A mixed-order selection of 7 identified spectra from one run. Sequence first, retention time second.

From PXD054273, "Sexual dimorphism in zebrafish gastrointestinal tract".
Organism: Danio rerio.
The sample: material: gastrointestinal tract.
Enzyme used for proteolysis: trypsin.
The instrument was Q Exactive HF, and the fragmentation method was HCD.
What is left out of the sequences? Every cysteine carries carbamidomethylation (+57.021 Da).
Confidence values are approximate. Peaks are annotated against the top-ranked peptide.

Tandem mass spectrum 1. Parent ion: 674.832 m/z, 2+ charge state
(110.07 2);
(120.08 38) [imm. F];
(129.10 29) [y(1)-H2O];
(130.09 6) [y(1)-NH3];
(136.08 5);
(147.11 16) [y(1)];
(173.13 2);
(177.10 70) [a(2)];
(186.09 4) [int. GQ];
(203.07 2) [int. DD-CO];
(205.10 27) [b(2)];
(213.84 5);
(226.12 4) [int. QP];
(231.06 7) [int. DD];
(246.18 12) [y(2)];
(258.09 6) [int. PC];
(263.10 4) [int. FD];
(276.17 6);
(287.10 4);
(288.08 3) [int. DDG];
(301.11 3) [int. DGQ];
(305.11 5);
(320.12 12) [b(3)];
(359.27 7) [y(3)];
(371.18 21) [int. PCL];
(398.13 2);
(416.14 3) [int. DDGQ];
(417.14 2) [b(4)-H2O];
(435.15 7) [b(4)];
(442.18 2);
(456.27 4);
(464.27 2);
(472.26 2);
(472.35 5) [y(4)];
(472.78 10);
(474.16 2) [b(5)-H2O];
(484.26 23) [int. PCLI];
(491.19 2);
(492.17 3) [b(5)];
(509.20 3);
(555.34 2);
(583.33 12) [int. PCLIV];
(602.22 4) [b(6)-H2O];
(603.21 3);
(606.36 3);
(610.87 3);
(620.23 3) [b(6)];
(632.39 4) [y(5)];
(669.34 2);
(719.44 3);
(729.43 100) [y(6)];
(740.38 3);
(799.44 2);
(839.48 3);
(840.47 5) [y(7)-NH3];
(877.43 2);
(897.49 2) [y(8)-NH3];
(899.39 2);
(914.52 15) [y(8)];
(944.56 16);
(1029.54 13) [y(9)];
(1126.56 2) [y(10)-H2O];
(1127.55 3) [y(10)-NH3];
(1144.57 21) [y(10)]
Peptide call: GFDDGQPCLIVK
Estimated confidence: very high
Recorded at 49.5 min

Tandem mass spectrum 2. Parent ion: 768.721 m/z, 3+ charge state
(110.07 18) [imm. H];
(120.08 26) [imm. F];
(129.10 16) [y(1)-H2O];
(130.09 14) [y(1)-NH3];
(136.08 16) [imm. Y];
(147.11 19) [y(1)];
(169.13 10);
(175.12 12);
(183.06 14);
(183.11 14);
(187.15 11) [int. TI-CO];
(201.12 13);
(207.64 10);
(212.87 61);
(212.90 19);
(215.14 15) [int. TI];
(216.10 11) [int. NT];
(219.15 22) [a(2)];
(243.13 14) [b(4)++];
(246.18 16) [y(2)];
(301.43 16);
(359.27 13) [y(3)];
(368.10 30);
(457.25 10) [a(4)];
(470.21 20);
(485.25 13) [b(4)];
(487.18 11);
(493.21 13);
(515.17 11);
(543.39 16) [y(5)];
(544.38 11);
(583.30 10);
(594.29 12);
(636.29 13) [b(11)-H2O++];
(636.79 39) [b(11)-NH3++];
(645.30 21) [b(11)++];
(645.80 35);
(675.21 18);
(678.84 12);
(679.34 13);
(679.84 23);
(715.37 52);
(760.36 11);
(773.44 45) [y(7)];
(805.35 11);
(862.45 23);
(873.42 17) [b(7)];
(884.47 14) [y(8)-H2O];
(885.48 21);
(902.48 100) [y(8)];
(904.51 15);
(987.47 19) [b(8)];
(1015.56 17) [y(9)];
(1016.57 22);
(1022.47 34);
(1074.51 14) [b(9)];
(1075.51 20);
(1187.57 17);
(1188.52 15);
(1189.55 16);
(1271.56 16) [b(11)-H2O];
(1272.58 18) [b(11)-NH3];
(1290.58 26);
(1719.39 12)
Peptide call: VFTHPQYNSNTIEN(+0.98)DIALVK
Estimated confidence: high
Recorded at 56.8 min

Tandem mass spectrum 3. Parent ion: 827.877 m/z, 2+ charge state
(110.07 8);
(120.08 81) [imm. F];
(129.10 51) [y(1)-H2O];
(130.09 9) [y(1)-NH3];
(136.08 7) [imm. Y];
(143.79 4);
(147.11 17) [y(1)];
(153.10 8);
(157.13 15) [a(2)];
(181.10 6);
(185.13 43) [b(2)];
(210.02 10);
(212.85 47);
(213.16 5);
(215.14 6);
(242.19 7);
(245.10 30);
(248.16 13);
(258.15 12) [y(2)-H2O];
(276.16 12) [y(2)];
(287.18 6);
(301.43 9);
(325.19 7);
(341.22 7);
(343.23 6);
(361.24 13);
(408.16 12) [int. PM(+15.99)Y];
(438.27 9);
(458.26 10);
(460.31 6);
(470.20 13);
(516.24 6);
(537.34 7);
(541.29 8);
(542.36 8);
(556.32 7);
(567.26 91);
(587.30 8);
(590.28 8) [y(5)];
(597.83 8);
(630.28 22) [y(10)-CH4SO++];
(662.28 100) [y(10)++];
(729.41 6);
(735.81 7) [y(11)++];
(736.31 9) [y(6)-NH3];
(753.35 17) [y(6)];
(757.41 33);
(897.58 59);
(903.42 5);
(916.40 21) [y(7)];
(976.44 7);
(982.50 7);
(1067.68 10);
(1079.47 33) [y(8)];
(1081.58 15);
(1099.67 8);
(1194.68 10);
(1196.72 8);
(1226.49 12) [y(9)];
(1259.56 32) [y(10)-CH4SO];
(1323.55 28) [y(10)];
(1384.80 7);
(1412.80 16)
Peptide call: ALFPM(+15.99)YYYNAEEK
Estimated confidence: very high
Recorded at 63.3 min

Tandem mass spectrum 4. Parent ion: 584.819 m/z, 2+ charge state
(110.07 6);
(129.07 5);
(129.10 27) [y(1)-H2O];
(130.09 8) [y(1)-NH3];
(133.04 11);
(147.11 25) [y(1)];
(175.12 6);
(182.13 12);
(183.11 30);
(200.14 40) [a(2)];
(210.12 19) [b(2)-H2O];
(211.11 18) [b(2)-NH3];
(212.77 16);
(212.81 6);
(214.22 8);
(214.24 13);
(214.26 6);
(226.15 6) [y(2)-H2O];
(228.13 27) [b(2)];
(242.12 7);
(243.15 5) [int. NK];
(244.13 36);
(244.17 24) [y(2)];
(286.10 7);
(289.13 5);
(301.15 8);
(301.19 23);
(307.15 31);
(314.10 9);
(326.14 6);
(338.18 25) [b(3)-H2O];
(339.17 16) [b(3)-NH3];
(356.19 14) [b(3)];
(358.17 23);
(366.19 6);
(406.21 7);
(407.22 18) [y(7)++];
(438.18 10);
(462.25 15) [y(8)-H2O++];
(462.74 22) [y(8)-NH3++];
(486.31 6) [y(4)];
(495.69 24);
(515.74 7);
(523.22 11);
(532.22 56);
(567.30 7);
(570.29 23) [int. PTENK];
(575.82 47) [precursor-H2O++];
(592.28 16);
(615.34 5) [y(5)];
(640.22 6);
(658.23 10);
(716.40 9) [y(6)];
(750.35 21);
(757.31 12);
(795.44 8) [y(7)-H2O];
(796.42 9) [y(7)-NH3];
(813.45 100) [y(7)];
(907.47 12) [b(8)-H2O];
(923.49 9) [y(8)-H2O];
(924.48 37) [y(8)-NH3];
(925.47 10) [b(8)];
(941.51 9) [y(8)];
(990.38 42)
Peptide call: QVQPTENKPK
Estimated confidence: very high
Recorded at 6.4 min

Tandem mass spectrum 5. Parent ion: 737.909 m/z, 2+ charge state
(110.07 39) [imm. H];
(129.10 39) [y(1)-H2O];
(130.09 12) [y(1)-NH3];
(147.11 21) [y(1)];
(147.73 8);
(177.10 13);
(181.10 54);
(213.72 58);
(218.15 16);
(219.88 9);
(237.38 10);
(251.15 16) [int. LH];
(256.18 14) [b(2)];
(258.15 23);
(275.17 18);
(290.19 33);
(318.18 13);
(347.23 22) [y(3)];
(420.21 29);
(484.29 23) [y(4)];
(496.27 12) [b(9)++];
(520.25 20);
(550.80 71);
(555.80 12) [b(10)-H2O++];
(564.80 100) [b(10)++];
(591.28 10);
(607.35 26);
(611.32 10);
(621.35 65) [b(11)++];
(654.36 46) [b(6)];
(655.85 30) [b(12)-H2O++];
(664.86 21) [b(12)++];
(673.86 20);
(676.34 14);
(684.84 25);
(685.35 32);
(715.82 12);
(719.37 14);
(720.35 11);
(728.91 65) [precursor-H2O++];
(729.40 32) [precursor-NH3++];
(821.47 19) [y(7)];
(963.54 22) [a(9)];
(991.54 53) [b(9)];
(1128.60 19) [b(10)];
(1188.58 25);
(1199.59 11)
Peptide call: RVPVSDHSLHLSK
Estimated confidence: very high
Recorded at 12.9 min

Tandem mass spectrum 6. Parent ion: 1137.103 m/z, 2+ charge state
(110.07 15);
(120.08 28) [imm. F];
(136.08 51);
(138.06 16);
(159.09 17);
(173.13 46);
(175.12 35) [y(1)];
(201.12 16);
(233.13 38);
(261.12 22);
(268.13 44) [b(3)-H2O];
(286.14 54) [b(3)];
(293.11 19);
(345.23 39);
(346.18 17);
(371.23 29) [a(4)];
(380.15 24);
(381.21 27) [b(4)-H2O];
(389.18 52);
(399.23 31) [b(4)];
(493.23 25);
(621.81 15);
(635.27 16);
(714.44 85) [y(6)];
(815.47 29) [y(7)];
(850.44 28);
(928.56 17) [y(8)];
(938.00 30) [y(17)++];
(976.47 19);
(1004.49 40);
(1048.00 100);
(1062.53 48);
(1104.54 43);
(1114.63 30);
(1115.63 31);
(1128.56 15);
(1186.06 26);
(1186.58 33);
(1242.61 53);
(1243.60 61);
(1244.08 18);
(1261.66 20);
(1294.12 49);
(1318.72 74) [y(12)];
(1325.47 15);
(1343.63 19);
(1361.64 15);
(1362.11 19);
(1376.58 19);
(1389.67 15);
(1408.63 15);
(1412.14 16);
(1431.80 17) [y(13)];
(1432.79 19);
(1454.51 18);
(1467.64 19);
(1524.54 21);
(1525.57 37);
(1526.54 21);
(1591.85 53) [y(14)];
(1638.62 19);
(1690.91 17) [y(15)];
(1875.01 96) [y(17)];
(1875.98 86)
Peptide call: PSTLPSVCLGGFEITPPVVFR
Estimated confidence: very high
Recorded at 74.5 min

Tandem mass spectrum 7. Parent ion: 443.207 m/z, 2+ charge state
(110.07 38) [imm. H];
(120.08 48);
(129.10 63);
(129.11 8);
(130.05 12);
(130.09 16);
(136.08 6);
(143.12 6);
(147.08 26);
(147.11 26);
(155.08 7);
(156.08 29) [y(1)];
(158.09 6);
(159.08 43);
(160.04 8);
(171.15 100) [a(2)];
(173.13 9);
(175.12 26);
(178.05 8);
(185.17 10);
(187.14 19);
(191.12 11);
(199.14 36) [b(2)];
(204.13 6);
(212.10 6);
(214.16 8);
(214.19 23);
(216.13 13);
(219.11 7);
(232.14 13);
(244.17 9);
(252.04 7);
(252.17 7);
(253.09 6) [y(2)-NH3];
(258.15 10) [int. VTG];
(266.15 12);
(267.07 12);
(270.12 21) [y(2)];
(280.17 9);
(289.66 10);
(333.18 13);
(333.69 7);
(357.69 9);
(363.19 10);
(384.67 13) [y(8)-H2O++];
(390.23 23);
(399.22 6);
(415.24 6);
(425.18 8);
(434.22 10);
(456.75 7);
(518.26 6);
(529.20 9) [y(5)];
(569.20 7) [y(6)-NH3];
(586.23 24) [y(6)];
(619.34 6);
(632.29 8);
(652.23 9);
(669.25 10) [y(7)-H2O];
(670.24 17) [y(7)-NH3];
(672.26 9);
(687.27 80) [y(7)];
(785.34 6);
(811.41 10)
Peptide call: VVTGGSDNH
Estimated confidence: very high
Recorded at 5.8 min